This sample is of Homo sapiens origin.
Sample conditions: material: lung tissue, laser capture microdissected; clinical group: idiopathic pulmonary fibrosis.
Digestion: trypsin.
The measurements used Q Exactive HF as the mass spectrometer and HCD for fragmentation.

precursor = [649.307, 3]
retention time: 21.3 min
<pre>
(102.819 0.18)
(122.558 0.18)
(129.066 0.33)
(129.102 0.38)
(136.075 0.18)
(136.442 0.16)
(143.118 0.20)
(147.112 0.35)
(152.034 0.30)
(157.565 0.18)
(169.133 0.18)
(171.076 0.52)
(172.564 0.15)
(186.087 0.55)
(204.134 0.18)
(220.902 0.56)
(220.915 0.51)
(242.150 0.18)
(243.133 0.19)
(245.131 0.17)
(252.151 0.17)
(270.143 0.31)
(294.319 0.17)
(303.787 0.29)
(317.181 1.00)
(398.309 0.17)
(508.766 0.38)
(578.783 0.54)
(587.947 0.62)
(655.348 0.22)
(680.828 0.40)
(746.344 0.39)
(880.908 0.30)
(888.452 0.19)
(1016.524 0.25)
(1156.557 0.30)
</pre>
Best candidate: GQP(+15.99)GVMGFP(+15.99)GP(+15.99)KGANGEP(+15.99)GK
ID confidence: toss-up, 40%
Measured neutral mass: 1944.899 Da
Annotated peaks: y1 = 147.11; y2 = 204.13; y3 = 317.18; y12 = 1156.56; y12^2 = 578.78; y14^2 = 680.83; y15^2 = 746.34; y18^2 = 880.91; b2 = 186.09; y1-H2O = 129.10; internal-P(+15.99)GV = 270.14